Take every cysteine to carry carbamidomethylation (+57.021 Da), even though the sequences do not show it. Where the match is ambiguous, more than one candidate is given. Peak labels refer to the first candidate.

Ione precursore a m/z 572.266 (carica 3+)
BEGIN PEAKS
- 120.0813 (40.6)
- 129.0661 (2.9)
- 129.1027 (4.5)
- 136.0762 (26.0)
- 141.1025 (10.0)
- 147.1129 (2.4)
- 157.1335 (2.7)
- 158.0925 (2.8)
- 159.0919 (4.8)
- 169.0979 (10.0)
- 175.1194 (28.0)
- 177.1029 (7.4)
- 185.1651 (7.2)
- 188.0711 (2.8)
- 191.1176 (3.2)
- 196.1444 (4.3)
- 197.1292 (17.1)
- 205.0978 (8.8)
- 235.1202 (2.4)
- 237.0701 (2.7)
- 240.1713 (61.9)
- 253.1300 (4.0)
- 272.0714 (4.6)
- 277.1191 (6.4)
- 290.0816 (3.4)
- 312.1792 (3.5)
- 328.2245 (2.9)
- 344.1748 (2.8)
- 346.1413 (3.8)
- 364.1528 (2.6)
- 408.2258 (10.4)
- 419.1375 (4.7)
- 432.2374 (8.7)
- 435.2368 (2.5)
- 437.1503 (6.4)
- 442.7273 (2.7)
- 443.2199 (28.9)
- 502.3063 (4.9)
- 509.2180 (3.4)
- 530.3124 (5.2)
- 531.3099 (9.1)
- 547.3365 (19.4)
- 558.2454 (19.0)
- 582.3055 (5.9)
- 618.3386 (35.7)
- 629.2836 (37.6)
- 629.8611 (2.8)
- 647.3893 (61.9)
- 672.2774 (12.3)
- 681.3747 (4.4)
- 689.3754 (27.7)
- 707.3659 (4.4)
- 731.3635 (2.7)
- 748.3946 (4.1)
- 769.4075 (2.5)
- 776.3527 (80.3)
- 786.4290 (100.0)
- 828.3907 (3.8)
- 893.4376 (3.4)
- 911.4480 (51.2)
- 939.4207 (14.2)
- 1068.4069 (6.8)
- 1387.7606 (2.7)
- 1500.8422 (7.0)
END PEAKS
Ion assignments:
- y1+ +R, 175.1194
- y3+ +AW, 432.2374
- y4+ +V, 531.3099
- y5+ +S, 618.3386
- y6+ +A, 689.3754
- y7+ +P, 786.4290
- b2+ +EC, 290.0816
- b3+ +F, 437.1503
- y1-NH3+, 158.0925
- y2-NH3+, 344.1748
- y7-NH3+, 769.4075
- b2-H2O+, 272.0714
- b3-H2O+, 419.1375
- internal FES-H2O, 346.1413
- internal FES, 364.1528
- imm. F, 120.0813
- imm. Y, 136.0762
- imm. W, 159.0919
Candidates:
* ECFESYLPASVAWR | near certain
PTMs: only the fixed ones
Calculated monoisotopic mass: 1713.7821 Da
Share of listed intensity explained: 36%
Cleavages seen: 8 of 13
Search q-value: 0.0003
Neutral mass: 1713.776 Da
Order not fixed by the main ion series: E1-C2, E4-L7, A12-W13

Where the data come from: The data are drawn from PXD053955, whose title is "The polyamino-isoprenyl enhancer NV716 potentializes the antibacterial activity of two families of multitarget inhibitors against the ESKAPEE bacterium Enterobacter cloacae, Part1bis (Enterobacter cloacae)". The sample was obtained from Enterobacter cloacae. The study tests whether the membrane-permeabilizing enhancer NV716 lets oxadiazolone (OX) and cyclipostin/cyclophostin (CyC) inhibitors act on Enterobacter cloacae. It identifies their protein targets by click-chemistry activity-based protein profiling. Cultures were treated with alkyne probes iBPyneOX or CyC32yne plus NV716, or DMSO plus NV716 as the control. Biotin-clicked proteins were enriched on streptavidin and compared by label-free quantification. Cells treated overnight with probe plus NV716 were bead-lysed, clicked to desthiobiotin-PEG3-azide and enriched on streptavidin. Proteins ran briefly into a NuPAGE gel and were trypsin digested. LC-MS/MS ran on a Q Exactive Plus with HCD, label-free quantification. For digestion, trypsin was used. The mass spectrometer was Q Exactive Plus. The software merged each recognised isotope cluster into one peak at charge 1.